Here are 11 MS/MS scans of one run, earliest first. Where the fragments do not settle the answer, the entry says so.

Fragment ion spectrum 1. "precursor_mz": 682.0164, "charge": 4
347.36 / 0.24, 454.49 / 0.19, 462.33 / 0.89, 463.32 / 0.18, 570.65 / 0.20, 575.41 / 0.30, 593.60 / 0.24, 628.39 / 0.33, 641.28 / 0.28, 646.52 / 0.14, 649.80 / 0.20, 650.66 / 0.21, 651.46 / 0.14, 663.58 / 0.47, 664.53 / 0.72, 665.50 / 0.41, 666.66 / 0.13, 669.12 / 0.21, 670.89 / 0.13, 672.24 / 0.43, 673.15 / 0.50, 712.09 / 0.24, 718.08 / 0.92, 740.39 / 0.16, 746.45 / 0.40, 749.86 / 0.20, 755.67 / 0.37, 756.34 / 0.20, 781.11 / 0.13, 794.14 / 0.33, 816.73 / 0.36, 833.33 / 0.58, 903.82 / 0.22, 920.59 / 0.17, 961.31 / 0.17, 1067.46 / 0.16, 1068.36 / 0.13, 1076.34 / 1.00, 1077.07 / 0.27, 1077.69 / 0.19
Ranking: {"NDDQKDTDQDGRGDAC(pam)DDDIDGDR": 0.35}
Fragment annotation: {"1076.34": "b19(2+)", "718.08": "b19(3+)", "462.33": "y4", "833.33": "y15(2+)", "755.67": "b20(3+)", "816.73": "b15(2+)", "575.41": "y5", "347.36": "y3", "903.82": "b16(2+)", "463.32": "y4 iso1", "920.59": "y8", "961.31": "b17(2+)", "670.89": "y18(3+)", "781.11": "b14(2+)"}

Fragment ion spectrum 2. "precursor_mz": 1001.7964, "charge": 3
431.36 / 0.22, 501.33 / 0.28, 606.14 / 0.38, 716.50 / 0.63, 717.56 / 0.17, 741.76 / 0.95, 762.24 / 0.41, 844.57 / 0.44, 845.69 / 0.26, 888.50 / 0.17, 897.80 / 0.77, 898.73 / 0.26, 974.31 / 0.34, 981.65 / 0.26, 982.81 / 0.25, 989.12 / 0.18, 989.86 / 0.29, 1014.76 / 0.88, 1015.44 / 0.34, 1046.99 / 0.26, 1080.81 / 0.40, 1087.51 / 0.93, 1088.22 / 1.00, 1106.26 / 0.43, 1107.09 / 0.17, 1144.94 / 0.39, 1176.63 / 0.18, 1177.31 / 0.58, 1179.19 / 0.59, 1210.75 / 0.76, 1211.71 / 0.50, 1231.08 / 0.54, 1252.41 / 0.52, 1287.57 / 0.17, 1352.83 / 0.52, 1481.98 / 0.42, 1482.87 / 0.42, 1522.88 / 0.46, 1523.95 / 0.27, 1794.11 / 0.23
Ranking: {"GDRGDP(ox)GPAGLP(ox)GSQGAP(ox)GTP(ox)GPVGAP(ox)GDAGQR": 0.25, "GDRGDP(ox)GP(ox)AGLPGSQGAP(ox)GTP(ox)GPVGAP(ox)GDAGQR": 0.10}
Localization is not certain.
Fragment annotation (top candidate): {"741.76": "y16(2+)", "897.80": "b20(2+)", "1210.75": "y13", "716.50": "y7", "1252.41": "y28(2+)", "1211.71": "y13 iso1", "1522.88": "b17", "844.57": "y9", "1482.87": "y16 iso1", "1481.98": "y16", "762.24": "b17(2+)", "1080.81": "b24(2+)", "1144.94": "b26(2+)", "606.14": "y13(2+)", "989.86": "y22-NH3(2+)", "501.33": "b5", "1523.95": "b17 iso1", "981.65": "a11", "845.69": "y9 iso1", "1794.11": "b20", "431.36": "y4", "989.12": "y22-H2O(2+)", "888.50": "b20-H2O(2+)", "717.56": "y7 iso1", "1287.57": "b29(2+)"}

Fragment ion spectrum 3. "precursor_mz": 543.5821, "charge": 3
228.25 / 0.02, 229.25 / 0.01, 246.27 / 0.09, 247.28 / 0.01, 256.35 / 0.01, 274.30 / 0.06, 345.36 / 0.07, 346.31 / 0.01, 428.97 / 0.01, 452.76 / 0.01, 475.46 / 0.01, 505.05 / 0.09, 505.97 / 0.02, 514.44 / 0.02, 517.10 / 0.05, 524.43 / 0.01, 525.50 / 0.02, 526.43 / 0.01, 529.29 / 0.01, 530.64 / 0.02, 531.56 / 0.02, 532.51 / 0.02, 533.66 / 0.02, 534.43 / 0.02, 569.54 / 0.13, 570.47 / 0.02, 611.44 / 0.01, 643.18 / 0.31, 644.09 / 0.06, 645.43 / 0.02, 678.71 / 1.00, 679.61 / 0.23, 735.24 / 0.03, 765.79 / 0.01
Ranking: none found

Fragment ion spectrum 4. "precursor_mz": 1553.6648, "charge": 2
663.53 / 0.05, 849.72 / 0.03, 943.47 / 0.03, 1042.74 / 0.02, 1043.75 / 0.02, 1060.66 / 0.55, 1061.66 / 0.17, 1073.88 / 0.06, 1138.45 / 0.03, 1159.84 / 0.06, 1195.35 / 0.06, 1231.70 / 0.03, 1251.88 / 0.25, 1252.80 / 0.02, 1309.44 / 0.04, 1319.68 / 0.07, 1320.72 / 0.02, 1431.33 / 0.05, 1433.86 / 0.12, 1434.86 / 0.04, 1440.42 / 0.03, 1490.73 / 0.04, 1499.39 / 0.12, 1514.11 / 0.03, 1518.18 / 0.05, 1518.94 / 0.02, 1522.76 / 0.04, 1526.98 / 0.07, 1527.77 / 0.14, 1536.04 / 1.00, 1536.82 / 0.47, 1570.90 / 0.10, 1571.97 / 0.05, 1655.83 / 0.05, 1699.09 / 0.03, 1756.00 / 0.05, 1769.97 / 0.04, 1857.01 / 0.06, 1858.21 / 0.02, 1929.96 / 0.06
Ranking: {"QVC(cam)TDIN(deam)EC(cam)ETGQHNC(cam)VPNSVC(cam)INTR": 0.30, "QVC(cam)TDINEC(cam)ETGQHN(deam)C(cam)VPNSVC(cam)INTR": 0.30, "QVC(cam)TDINEC(cam)ETGQHNC(cam)VPNSVC(cam)INTR selected as M+1": 0.15, "QVC(cam)TDINEC(cam)ETGQ(deam)HNC(cam)VPNSVC(cam)INTR": 0.10}
The extra dalton could be deamidation or an isotope peak.
Fragment annotation (top candidate): {"1060.66": "y9", "1061.66": "y9 iso1", "1433.86": "y12", "1570.90": "y13", "1319.68": "y11", "1857.01": "y16", "1929.96": "b16-H2O", "1073.88": "y18(2+)", "1159.84": "y10", "1756.00": "y15", "1655.83": "b14-H2O", "1571.97": "y13 iso1", "663.53": "y5", "1431.33": "y24-H2O(2+)", "1434.86": "y12 iso1", "1769.97": "b15-H2O", "1440.42": "y24(2+)", "849.72": "y7", "1699.09": "y14", "943.47": "b8-H2O", "1320.72": "y11 iso1", "1043.75": "y9-NH3", "1042.74": "y9-H2O"}

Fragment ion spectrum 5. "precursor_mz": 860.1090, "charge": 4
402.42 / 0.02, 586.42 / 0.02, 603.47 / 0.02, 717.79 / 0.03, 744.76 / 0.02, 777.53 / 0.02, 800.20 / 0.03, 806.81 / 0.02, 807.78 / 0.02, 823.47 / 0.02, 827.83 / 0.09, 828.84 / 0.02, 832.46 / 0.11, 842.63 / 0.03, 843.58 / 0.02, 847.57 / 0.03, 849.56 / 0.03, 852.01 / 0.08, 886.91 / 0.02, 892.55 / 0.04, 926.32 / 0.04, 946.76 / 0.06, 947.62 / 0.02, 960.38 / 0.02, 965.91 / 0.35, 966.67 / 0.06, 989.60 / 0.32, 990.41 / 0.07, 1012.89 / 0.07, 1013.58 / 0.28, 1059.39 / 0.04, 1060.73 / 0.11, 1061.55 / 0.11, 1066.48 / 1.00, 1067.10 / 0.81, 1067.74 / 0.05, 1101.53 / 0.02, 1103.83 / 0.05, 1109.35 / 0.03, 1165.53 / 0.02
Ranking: {"IQC(cam)AAGYEQSEHNVC(pam)QDIDEC(cam)TAGTHNC(cam)R": 0.30}
Fragment annotation: {"1066.48": "y27(3+)", "1165.53": "y19(2+)", "603.47": "y10(2+)"}

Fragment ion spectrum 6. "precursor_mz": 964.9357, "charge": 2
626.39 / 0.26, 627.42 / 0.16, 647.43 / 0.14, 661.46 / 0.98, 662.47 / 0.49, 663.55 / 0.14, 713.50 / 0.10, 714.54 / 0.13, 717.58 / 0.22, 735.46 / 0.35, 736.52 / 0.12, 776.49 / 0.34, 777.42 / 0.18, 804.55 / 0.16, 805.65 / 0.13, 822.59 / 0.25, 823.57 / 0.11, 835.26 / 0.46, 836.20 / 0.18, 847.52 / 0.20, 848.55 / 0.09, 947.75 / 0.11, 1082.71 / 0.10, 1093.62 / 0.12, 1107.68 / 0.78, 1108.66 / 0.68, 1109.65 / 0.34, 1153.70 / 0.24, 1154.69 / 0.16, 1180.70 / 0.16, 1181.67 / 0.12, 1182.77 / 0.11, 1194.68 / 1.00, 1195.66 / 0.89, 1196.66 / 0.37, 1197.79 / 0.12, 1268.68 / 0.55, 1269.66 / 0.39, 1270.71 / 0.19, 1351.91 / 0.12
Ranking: {"FLC(cam)TGGVSPYADPNTC(pam)R": 0.35}
Fragment annotation: {"1194.68": "y10", "661.46": "y5", "1195.66": "y10 iso1", "1107.68": "y9", "1108.66": "y9 iso1", "1268.68": "b12", "662.47": "y5 iso1", "835.26": "y15(2+)", "1269.66": "b12 iso1", "735.46": "b7", "776.49": "y6", "822.59": "b8", "1153.70": "b11", "717.58": "b7-H2O", "847.52": "y7", "777.42": "y6 iso1", "804.55": "b8-H2O", "1154.69": "b11 iso1", "647.43": "y11(2+)", "736.52": "b7 iso1", "823.57": "b8 iso1", "1082.71": "b10", "848.55": "y7 iso1"}

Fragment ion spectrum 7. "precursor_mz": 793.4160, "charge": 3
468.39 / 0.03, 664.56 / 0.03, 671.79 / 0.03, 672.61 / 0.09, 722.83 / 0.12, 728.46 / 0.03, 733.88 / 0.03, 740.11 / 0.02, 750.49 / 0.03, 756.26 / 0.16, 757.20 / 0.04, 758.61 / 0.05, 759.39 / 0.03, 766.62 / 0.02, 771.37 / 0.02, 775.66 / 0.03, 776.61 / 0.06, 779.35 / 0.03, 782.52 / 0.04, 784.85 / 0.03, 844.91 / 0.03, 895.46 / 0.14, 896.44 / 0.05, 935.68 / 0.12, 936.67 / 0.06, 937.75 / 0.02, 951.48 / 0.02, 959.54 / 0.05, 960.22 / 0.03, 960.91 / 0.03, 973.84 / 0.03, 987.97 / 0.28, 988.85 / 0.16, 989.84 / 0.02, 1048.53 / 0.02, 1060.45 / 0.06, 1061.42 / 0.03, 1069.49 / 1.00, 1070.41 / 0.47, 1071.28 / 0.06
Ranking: {"LKYGQTIRPIC(cam)LPC(pam)TEGTTR": 0.35}
Fragment annotation: {"1069.49": "y18(2+)", "987.97": "y17(2+)", "722.83": "b12(2+)", "935.68": "y8", "936.67": "y8 iso1", "1048.53": "y9"}

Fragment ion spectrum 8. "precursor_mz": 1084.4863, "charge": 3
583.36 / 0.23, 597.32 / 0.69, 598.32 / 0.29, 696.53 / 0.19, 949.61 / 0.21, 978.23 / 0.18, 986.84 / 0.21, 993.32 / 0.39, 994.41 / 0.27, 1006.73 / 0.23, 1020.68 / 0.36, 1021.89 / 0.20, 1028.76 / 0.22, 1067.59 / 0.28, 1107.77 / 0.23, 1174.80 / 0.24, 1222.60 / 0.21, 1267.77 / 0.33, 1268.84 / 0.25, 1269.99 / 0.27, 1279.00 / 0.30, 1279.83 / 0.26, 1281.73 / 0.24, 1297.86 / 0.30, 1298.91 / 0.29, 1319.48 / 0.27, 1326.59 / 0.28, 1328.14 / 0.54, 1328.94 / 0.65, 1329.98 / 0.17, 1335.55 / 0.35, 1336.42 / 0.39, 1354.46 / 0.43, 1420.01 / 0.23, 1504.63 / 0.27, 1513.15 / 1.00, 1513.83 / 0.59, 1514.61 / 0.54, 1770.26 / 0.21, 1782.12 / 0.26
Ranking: {"VQSTELC(cam)AGHLAGGTDSC(cam)QGDSGGPLVC(cam)FE(me)K": 0.35}
Fragment annotation: {"1513.15": "y29(2+)", "597.32": "y4", "1328.14": "b27(2+)", "1354.46": "y26(2+)", "993.32": "y19(2+)", "1020.68": "y9", "1267.77": "b12", "1297.86": "y25(2+)", "1279.00": "b26(2+)", "598.32": "y4 iso1", "1319.48": "b27-H2O(2+)", "1268.84": "b12 iso1", "1107.77": "y10", "1006.73": "b20-H2O(2+)", "1028.76": "y20(2+)", "986.84": "b19(2+)", "696.53": "y5", "978.23": "b19-H2O(2+)"}

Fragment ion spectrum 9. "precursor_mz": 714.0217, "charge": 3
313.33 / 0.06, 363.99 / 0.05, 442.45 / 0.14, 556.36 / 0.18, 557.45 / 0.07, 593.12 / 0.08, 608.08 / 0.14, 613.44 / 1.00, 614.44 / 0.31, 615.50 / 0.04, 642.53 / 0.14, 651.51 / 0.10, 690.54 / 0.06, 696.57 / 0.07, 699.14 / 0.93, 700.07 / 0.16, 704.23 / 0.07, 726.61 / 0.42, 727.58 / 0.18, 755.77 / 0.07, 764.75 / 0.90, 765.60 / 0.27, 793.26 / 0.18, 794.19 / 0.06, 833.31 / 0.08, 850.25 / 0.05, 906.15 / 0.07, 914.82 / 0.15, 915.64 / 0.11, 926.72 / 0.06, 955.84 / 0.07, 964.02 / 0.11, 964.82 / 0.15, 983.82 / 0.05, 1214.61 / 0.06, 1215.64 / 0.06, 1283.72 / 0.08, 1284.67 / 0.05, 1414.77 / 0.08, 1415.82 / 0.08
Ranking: {"NVVYTC(cam)NE(me)GYSLIGNPVAR": 0.35}
Fragment annotation: {"613.44": "y6", "699.14": "b12-H2O(2+)", "764.75": "b13(2+)", "726.61": "y7", "614.44": "y6 iso1", "556.36": "y5", "793.26": "b14(2+)", "727.58": "y7 iso1", "914.82": "y16(2+)", "642.53": "b11-H2O(2+)", "442.45": "y4", "608.08": "b10(2+)", "964.02": "y17(2+)", "651.51": "b11(2+)", "1414.77": "b12", "1283.72": "b11-H2O", "1415.82": "b12 iso1", "557.45": "y5 iso1", "313.33": "b3", "926.72": "y9", "1214.61": "b10", "983.82": "b18(2+)", "850.25": "b15(2+)", "363.99": "y7(2+)"}

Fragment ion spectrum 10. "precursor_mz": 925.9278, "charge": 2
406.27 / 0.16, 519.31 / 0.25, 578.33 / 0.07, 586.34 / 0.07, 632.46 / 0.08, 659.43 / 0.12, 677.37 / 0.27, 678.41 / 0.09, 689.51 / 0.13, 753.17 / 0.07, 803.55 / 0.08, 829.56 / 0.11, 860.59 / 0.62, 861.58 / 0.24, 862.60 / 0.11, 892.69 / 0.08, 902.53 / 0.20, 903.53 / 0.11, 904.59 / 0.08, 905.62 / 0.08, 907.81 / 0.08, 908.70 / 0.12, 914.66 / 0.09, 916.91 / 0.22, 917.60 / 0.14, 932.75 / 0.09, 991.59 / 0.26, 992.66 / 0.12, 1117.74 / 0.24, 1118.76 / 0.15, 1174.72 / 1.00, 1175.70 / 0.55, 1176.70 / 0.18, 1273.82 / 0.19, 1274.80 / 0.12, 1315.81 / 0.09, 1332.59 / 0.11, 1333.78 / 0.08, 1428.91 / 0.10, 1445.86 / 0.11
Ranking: {"SC(cam)VC(cam)AVGWAGNGILC(pam)GR": 0.70}
Fragment annotation: {"1174.72": "y11", "860.59": "y8", "1175.70": "y11 iso1", "677.37": "b6", "991.59": "b9", "519.31": "y4", "861.58": "y8 iso1", "1117.74": "y10", "916.91": "parent-H2O(2+)", "902.53": "b8-H2O", "1273.82": "y12", "406.27": "y3", "1118.76": "y10 iso1", "689.51": "y6", "659.43": "b6-H2O", "1274.80": "y12 iso1", "992.66": "b9 iso1", "1332.59": "b13", "1445.86": "b14", "903.53": "b8-H2O iso1", "678.41": "b6 iso1", "914.66": "y9-NH3", "632.46": "y5", "1333.78": "b13 iso1", "803.55": "y7", "578.33": "b5", "753.17": "y14(2+)"}

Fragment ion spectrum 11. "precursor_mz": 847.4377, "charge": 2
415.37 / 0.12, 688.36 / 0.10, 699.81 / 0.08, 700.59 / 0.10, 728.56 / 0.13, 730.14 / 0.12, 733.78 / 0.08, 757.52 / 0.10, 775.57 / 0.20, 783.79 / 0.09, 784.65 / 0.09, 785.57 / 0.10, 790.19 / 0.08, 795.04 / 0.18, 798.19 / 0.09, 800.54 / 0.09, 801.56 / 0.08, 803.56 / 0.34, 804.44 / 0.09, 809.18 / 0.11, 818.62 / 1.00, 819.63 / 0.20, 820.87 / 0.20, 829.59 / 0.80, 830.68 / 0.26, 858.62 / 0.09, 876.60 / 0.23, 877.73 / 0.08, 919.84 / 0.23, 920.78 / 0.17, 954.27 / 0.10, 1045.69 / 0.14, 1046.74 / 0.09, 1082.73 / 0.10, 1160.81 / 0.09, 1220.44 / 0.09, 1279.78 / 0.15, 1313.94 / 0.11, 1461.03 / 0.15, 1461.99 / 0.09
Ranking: {"STLITDGSTPINLFNT": 0.90}
PTMs: none
Formula: C74H120N18O27
Specificity: one end was not made by the enzyme
Fragment annotation: {"818.62": "y7", "876.60": "b9", "819.63": "y7 iso1", "775.57": "b8", "1279.78": "y12", "1461.03": "b14", "1045.69": "y10-H2O", "415.37": "b4", "1313.94": "b13", "757.52": "b8-H2O", "858.62": "b9-H2O", "1046.74": "y10-H2O iso1", "800.54": "y7-H2O", "1160.81": "y11-H2O", "1461.99": "b14 iso1", "877.73": "b9 iso1"}

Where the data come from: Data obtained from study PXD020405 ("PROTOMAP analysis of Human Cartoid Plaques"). Sample species: Homo sapiens. 100 µg protein extract separated on 10% SDS-PAGE; each lane cut into 22 bands, in-gel trypsin digestion; label-free LC-MS/MS on LTQ or LTQ Orbitrap Velos. Peptides were generated by digestion with trypsin. Fragmentation = CID. Low-resolution MS/MS; allow 0.5 m/z on fragment masses.